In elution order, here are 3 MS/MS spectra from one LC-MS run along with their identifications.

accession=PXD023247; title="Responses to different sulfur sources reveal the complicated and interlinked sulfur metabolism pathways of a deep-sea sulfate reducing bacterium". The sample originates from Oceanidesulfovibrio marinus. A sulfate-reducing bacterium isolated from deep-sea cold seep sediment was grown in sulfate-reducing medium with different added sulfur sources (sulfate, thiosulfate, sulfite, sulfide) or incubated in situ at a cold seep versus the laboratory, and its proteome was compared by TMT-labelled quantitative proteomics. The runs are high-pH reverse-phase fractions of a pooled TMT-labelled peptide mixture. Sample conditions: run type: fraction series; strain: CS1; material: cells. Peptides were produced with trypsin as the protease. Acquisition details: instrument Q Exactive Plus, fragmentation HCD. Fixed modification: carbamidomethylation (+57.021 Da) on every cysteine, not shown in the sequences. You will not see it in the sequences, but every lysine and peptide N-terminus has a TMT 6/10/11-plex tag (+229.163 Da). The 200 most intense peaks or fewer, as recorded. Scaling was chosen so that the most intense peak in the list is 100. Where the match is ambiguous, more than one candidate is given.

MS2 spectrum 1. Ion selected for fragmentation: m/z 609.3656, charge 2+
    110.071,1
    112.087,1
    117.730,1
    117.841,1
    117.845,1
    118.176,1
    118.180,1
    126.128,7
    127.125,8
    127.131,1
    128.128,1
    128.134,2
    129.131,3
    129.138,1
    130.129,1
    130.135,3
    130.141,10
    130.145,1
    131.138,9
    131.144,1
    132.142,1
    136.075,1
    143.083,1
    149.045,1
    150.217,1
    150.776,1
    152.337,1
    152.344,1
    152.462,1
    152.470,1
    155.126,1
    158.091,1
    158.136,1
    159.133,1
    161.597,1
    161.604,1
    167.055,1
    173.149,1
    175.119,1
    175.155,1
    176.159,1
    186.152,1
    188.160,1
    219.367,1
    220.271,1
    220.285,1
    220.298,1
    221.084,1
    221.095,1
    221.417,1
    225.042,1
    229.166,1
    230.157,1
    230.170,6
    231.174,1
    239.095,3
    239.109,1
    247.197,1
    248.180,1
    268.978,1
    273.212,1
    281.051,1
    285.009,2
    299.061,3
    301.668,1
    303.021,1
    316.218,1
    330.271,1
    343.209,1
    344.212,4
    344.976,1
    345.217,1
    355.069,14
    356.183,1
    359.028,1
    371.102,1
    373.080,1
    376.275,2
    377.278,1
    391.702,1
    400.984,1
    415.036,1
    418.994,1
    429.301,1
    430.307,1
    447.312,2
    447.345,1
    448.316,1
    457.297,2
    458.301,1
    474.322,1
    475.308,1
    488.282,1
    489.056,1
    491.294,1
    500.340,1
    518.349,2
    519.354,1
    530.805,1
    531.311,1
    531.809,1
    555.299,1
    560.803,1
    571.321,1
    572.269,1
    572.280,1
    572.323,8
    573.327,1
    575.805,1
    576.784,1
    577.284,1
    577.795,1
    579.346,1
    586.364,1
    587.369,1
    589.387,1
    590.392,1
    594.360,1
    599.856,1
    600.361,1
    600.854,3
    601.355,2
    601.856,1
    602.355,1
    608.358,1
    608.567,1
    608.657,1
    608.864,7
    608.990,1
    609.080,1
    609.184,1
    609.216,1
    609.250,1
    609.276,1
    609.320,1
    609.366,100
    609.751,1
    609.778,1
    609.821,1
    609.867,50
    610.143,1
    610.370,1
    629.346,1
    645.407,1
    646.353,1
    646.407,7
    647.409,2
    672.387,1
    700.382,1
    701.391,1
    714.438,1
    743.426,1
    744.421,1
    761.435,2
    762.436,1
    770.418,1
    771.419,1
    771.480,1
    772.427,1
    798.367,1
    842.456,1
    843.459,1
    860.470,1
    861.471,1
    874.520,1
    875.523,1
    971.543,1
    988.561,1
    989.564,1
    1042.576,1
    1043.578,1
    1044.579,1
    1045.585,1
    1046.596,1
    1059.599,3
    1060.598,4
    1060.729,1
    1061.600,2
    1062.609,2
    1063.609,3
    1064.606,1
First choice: NLDGAAAK (prob. 99%)
Elemental formula: C47[13C]8H94N12[15N]2O16; Precursor mass error: -1.2 ppm; Protein's organism: Oceanidesulfovibrio marinus
Peak labels: tag reporter 126.128, tag reporter 127.125, tag reporter 127.131, tag reporter 128.128, tag reporter 128.134, tag reporter 129.131, tag reporter 129.138, tag reporter 130.129, tag reporter 130.135, tag reporter 130.141, tag reporter 130.145, tag reporter 131.138, tag reporter 131.144, tag reporter M+1 132.142, int. AA 143.083, tag ion 230.170, tag ion M+1 231.174, a1 316.218, b1 344.212, b1 M+1 345.217, y1 376.275, y1 M+1 377.278, a2 429.301, a2 M+1 430.307, y2 447.312, y2 M+1 448.316, b2 457.297, b2 M+1 458.301, y3-H2O 500.340, y3 518.349, y3 M+1 519.354, b3-NH3 555.299, b3 572.323, b3 M+1 573.327, y4 589.387, y4 M+1 590.392, p-H2O²⁺ 600.361, p-NH3²⁺ 600.854, p-NH3²⁺ M+1 601.355, p-NH3²⁺ M+2 601.856, p-NH3²⁺ M+3 602.355, p²⁺ 609.366, b4 629.346, y5 646.407, y5 M+1 647.409, a5 672.387, b5 700.382, b5 M+1 701.391, y6-H2O 743.426, y6 761.435, y6 M+1 762.436, b6 771.419, b6 M+1 772.427, b7 842.456, b7 M+1 843.459, y7 874.520, y7 M+1 875.523

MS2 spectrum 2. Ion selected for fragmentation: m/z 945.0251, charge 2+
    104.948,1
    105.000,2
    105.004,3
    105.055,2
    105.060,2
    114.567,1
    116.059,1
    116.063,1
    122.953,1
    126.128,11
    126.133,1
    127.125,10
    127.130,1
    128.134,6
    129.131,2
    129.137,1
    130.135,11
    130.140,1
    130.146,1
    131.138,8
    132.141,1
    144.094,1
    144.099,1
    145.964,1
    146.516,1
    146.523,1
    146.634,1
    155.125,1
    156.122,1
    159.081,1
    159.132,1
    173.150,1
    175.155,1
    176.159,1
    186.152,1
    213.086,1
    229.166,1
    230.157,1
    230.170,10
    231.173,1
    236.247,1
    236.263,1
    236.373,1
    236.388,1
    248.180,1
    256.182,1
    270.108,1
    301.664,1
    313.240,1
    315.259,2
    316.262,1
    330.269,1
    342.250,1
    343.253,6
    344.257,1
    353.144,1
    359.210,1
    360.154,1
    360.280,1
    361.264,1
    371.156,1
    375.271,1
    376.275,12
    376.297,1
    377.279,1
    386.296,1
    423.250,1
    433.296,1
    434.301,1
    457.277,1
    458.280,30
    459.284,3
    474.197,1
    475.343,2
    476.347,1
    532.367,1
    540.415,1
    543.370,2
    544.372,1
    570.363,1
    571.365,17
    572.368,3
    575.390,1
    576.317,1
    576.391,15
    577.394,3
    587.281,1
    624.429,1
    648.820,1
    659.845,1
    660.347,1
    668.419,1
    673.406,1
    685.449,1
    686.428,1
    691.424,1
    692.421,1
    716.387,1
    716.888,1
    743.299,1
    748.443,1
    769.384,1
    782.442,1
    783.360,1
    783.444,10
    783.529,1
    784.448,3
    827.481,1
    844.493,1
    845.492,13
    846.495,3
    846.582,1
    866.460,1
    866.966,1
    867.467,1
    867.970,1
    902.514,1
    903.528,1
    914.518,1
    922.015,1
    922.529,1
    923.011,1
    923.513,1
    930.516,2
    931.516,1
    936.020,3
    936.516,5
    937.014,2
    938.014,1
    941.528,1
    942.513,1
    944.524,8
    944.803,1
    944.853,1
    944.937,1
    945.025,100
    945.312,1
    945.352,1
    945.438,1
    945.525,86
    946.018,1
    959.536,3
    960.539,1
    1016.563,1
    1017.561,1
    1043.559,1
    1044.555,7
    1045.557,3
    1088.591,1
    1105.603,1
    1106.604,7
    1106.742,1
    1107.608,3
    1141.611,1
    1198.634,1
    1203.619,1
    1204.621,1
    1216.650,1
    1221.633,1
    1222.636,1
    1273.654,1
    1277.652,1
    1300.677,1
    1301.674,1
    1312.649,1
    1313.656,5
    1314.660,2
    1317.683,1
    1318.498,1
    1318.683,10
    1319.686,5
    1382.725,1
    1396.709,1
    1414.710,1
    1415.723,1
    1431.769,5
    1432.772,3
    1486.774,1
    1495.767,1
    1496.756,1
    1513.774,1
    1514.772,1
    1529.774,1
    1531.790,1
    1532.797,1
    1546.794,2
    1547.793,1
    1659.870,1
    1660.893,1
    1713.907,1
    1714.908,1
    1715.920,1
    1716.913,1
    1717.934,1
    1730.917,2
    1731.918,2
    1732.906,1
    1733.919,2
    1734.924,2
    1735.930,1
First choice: LDLPDFNPGDTVK (prob. 99%)
Elemental formula: C80[13C]8H139N17[15N]2O26; Precursor mass error: +0.5 ppm; Protein's organism: Oceanidesulfovibrio marinus
Peak labels: tag reporter 126.128, tag reporter 126.133, tag reporter 127.125, tag reporter 127.130, tag reporter 128.134, tag reporter 129.131, tag reporter 129.137, tag reporter 130.135, tag reporter 130.140, tag reporter 130.146, tag reporter 131.138, tag reporter M+1 132.141, int. PD 213.086, tag ion 230.170, tag ion M+1 231.173, int. PGD 270.108, a1 315.259, a1 M+1 316.262, b1 343.253, b1 M+1 344.257, int. PDF 360.154, int. PGDT 371.156, y1 376.275, y1 M+1 377.279, y6²⁺ 423.250, b2 458.280, b2 M+1 459.284, int. PDFN 474.197, y2 475.343, y2 M+1 476.347, a3 543.370, a3 M+1 544.372, b3 571.365, b3 M+1 572.368, y3 576.391, y3 M+1 577.394, y10²⁺ 659.845, y10²⁺ M+1 660.347, b4 668.419, y4-H2O 673.406, y4 691.424, y4 M+1 692.421, y11²⁺ 716.387, y11²⁺ M+1 716.888, y5 748.443, b5 783.444, b5 M+1 784.448, y6-H2O 827.481, y6 845.492, y6 M+1 846.495, a6 902.514, b6 930.516, b6 M+1 931.516, p-H2O²⁺ 936.020, p-NH3²⁺ 936.516, p-NH3²⁺ M+1 937.014, y7-H2O 941.528, y7-NH3 942.513, p²⁺ 945.025, y7 959.536, y7 M+1 960.539, a7 1016.563, a7 M+1 1017.561, b7 1044.555, b7 M+1 1045.557, y8-H2O 1088.591, y8 1106.604, y8 M+1 1107.608, b8 1141.611, b9 1198.634, y9-H2O 1203.619, y9-H2O M+1 1204.621, y9 1221.633, y9 M+1 1222.636, y10-H2O 1300.677, y10-H2O M+1 1301.674, b10 1313.656, b10 M+1 1314.660, y10 1318.683, y10 M+1 1319.686, b11 1414.710, b11 M+1 1415.723, y11 1431.769, y11 M+1 1432.772, b12-H2O 1495.767, b12 1513.774, b12 M+1 1514.772, y12-NH3 1529.774, y12 1546.794, y12 M+1 1547.793

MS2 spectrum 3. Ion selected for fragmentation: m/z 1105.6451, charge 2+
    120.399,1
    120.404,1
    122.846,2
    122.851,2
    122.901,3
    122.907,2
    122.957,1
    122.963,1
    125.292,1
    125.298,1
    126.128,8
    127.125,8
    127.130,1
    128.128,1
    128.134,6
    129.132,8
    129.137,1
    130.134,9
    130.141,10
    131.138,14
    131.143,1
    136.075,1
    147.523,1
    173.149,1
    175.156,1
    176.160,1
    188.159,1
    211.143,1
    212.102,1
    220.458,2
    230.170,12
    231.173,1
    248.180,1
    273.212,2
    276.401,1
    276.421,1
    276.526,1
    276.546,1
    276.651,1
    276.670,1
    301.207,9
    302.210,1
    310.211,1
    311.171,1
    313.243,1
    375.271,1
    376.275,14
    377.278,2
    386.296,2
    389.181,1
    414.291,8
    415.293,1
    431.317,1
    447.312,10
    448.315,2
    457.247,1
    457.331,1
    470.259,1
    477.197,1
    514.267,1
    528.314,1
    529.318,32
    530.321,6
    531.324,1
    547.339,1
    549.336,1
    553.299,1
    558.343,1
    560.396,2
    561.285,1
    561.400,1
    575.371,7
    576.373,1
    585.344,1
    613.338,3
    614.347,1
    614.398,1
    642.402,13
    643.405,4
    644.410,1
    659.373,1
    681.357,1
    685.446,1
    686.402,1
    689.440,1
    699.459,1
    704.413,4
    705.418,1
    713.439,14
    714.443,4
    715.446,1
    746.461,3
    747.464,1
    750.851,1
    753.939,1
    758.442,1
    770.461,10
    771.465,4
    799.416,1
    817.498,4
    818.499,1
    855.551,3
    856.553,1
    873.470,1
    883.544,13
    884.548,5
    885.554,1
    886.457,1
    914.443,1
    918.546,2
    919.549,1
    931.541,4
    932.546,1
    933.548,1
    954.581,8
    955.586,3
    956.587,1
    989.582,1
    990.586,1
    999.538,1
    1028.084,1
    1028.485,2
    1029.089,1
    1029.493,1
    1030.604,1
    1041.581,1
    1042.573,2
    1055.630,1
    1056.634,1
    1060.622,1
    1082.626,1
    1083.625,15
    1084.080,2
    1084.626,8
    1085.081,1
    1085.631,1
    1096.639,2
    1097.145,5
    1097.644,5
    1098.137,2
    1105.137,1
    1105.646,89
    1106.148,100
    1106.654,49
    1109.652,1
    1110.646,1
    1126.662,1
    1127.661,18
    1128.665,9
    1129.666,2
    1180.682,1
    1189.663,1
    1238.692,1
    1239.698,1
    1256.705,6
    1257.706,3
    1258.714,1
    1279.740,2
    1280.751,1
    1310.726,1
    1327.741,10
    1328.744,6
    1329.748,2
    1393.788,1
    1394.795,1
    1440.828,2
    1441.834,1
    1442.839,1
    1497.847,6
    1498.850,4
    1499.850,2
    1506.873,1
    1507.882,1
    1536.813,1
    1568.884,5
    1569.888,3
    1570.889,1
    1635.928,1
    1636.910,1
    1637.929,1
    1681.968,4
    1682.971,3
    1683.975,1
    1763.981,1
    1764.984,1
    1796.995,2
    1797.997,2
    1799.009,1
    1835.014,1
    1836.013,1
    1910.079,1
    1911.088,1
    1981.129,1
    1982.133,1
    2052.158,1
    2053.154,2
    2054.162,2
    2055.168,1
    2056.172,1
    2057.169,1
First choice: AIDIAGIAEPVNLEQAK (prob. 99%)
Elemental formula: C93[13C]8H170N22[15N]2O30; Precursor mass error: +1.5 ppm; Protein's organism: Oceanidesulfovibrio marinus
Peak labels: tag reporter 126.128, tag reporter 127.125, tag reporter 127.130, tag reporter 128.128, tag reporter 128.134, tag reporter 129.132, tag reporter 129.137, tag reporter 130.134, tag reporter 130.141, tag reporter 131.138, tag reporter 131.143, tag ion 230.170, tag ion M+1 231.173, a1 273.212, b1 301.207, b1 M+1 302.210, int. PVN 311.171, y1 376.275, y1 M+1 377.278, a2 386.296, b2 414.291, b2 M+1 415.293, y2 447.312, y2 M+1 448.315, b3 529.318, b3 M+1 530.321, b3 M+2 531.324, int. PVNLE 553.299, y3-NH3 558.343, y3 575.371, y3 M+1 576.373, b4 642.402, b4 M+1 643.405, b4 M+2 644.410, int. PVNLEQ 681.357, a5 685.446, y4-H2O 686.402, y4 704.413, y4 M+1 705.418, b5 713.439, b5 M+1 714.443, b5 M+2 715.446, b6 770.461, b6 M+1 771.465, y5 817.498, y5 M+1 818.499, a7 855.551, a7 M+1 856.553, b7 883.544, b7 M+1 884.548, b7 M+2 885.554, y6 931.541, y6 M+1 932.546, y6 M+2 933.548, b8 954.581, b8 M+1 955.586, b8 M+2 956.587, y7 1030.604, a9 1055.630, a9 M+1 1056.634, b9 1083.625, b9 M+1 1084.626, b9 M+2 1085.631, p-H2O²⁺ 1096.639, p-H2O²⁺ M+1 1097.145, p-H2O²⁺ M+2 1097.644, p-H2O²⁺ M+3 1098.137, p²⁺ 1105.646, p²⁺ M+1 1106.148, p²⁺ M+2 1106.654, y8-H2O 1109.652, y8 1127.661, y8 M+1 1128.665, y8 M+2 1129.666, b10 1180.682, y9-H2O 1238.692, y9-H2O M+1 1239.698, y9 1256.705, y9 M+1 1257.706, y9 M+2 1258.714, b11 1279.740, b11 M+1 1280.751, y10-NH3 1310.726, y10 1327.741, y10 M+1 1328.744, y10 M+2 1329.748, b12 1393.788, b12 M+1 1394.795, y11 1440.828, y11 M+1 1441.834, y11 M+2 1442.839, y12 1497.847, y12 M+1 1498.850, y12 M+2 1499.850, b13 1506.873, b13 M+1 1507.882, y13 1568.884, y13 M+1 1569.888, y13 M+2 1570.889, b14 1635.928, y14 1681.968, y14 M+1 1682.971, y14 M+2 1683.975, b15 1763.981, b15 M+1 1764.984, y15 1796.995, y15 M+1 1797.997, y15 M+2 1799.009, b16 1835.014, b16 M+1 1836.013, y16 1910.079, y16 M+1 1911.088